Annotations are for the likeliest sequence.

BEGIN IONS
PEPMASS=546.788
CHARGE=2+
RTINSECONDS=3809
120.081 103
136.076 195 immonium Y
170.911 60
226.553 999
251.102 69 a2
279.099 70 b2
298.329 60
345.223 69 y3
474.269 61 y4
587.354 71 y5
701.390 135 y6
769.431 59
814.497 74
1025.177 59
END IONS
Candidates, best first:
* YDINLEIGR 0.99
Calculated monoisotopic mass: 1091.5611 Da
Intensity explained: 32%
Cleavages seen: 5 of 8

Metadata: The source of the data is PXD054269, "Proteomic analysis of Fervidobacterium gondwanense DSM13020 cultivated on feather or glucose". Source organism: Fervidobacterium gondwanense DSM 13020. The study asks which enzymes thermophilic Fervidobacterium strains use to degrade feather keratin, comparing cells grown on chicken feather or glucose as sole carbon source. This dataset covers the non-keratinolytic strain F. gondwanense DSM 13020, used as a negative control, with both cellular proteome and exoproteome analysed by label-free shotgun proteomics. Sample conditions: strain: DSM 13020; genome: CP126501. Proteins were cut into peptides with trypsin. Acquisition was done on Orbitrap Exploris 480.